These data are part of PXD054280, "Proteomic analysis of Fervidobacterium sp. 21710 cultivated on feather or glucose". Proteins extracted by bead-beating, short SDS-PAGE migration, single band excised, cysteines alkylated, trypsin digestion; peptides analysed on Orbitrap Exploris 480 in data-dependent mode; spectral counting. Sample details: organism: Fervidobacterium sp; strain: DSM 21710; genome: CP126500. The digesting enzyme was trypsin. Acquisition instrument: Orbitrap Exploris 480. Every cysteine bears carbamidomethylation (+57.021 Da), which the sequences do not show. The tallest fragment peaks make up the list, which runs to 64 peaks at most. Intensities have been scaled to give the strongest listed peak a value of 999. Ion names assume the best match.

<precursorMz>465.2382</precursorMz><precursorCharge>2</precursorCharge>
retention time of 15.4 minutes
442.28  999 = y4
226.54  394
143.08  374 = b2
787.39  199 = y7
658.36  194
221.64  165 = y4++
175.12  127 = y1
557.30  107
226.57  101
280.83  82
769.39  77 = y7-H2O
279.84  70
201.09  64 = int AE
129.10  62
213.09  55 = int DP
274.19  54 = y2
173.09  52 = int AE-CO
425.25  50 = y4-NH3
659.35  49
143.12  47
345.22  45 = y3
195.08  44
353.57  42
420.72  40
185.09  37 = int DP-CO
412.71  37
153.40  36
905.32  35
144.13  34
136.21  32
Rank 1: AAETDPAVR
How sure: 99%
Theoretical neutral mass: 928.4614 Da; Bond coverage: 5 of 8; Termini: one end was not made by the enzyme; Order not shown by the fragments: E3-D5